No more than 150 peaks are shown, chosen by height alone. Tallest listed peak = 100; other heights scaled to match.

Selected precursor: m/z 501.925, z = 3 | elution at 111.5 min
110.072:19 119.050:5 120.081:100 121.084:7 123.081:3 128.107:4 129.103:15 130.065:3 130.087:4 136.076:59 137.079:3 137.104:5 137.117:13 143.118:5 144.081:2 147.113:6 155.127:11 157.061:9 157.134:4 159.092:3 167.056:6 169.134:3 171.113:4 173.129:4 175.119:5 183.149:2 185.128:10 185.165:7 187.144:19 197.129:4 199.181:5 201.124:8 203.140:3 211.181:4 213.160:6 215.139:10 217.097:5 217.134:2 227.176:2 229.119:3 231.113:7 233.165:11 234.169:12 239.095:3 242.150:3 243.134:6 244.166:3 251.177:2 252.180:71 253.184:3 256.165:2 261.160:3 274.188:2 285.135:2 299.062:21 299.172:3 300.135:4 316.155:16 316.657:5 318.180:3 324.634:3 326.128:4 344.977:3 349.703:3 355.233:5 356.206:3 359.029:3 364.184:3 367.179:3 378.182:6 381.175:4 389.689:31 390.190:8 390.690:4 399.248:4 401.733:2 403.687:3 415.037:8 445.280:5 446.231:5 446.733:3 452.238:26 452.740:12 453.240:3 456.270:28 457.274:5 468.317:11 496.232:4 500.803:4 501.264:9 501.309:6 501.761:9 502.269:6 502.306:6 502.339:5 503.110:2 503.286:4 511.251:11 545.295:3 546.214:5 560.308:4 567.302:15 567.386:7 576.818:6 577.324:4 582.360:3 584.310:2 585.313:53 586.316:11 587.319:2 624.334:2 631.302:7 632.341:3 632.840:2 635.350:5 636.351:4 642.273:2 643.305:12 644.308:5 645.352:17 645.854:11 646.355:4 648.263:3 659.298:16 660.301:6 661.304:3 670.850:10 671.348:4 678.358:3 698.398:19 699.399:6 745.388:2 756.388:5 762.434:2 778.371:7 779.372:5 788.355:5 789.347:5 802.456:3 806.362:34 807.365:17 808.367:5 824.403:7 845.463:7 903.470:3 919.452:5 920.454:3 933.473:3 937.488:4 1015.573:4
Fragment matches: 110.07: imm H, 120.08: imm F, 121.08: imm F isotope, 136.08: imm Y, 137.08: imm Y isotope, 137.12: y1-H2O+, 143.12: int(GL-CO), 155.13: y1+, 171.11: int(GL), 215.14: int(IE-CO), 233.17: int(LF-CO), 234.17: y2-H2O+, 243.13: int(IE), 252.18: y2+, 253.18: y2+ isotope, 261.16: int(LF), 318.18: int(GLF), 326.13: int(GMH), 349.70: y6++, 399.25: y3+, 403.69: b7++, 456.27: y4+, 457.27: y4+ isotope, 503.29: int(LFIE), 546.21: b5+, 567.30: y5-H2O+, 576.82: y10++, 577.32: y10++ isotope, 585.31: y5+, 586.32: y5+ isotope, 587.32: y5+ 2nd isotope, 631.30: a6+, 659.30: b6+, 660.30: b6+ isotope, 661.30: b6+ 2nd isotope, 670.85: y12++, 671.35: y12++ isotope, 698.40: y6+, 699.40: y6+ isotope, 778.37: a7+, 779.37: a7+ isotope, 788.36: b7-H2O+, 806.36: b7+, 807.37: b7+ isotope, 808.37: b7+ 2nd isotope, 845.46: y7+, 919.45: b8+, 920.45: b8+ isotope, 1015.57: y9+
Ranking:
1. YGMHGLFIEGFPK[Label:13C(6)15N(2)] (99%)
Modifications: a heavy SILAC label on K13 | Matched intensity: 53% | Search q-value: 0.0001 | Organism: Drosophila melanogaster | Order taken from the database: G2-M3

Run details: The origin of the sample is Drosophila melanogaster. The sample: strain: S2R+; material: cells; silac mix: Hakai knockdown (heavy) vs lacZ control knockdown (light), forward. Protein digestion was performed with trypsin. Data were collected with HCD fragmentation on Q Exactive Plus.